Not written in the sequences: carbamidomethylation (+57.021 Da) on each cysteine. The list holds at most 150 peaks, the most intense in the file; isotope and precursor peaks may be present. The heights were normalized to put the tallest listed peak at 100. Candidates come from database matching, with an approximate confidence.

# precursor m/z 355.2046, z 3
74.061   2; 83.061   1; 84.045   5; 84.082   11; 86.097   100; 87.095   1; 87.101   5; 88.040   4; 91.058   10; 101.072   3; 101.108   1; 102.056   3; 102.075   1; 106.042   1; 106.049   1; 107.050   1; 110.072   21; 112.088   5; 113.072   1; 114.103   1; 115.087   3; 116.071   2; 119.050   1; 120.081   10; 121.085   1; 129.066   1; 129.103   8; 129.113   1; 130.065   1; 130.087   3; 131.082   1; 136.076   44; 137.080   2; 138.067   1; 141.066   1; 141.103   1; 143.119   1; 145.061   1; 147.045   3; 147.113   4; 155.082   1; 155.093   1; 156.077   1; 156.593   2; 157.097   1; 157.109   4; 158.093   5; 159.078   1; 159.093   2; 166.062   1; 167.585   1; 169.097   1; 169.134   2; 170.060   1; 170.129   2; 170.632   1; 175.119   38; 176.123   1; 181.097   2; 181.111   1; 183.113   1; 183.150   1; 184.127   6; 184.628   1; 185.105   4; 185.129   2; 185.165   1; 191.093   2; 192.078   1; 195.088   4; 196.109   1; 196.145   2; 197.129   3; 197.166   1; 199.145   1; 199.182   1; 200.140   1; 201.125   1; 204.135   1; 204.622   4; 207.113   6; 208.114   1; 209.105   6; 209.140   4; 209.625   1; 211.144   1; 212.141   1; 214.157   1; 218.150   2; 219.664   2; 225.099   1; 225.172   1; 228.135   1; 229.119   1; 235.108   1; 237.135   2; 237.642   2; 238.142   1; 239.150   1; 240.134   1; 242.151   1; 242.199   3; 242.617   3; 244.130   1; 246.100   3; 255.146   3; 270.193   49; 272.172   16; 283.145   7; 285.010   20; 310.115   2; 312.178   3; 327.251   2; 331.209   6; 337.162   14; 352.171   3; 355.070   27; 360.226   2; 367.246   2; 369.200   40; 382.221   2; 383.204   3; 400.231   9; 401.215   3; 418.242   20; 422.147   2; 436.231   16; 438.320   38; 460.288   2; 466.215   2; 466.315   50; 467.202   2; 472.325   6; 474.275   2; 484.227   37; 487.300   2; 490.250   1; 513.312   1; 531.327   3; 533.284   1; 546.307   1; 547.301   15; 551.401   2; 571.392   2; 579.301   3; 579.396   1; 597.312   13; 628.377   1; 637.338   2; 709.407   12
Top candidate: AHQVPLSGVR
Certainty: firm, 99%
Not ruled out: none
Calculated mass: 1062.5934 Da; Error: -1.4 ppm; Share of listed intensity explained: 32%; Backbone bonds with an ion: 7 of 9; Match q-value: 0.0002; Protein match: Probable phosphoketolase (xfp, A0ABY3YVD1); Protein positions: 306-315; Taxon: Streptomyces rimosus; Stretches of unproven order: A1-H2, G8-V9
Ions assigned: immonium L/I (86.097) | y1 (175.119) | immonium H (110.072) | y4 (418.242) | b4 (436.231) | b3 (337.162) | y4-18 (400.231) | b2 (209.105) | y3 (331.209) | immonium Q-17 (84.045) | y1-17 (158.093) | immonium L/I isotope (87.101) | immonium R-17 (112.088) | y1-18 (157.109) | y4-17 (401.215) | y5 (531.327) | immonium Q (101.072) | b2-18 (191.093) | y1 isotope (176.123) | y5-18 (513.312) | immonium R (129.113) | y4^2 (209.625) | SGV internal (244.130) | immonium Q isotope (102.075) | y6 (628.377) | a2 (181.111) | b5 (533.284)

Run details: Sample source (organism): Streptomyces rimosus subsp. rimosus. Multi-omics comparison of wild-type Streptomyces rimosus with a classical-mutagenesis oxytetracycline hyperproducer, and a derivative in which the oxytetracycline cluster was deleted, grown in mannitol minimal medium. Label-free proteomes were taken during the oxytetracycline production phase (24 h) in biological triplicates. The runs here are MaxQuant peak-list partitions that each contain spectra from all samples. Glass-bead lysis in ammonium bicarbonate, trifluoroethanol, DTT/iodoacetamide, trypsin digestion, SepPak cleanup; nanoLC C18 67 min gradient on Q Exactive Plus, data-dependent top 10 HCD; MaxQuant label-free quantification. Conditions of this sample: material: cells. The peptides result from digestion with trypsin. Fragment m/z values are singly charged equivalents where a charge could be assigned, and as recorded otherwise.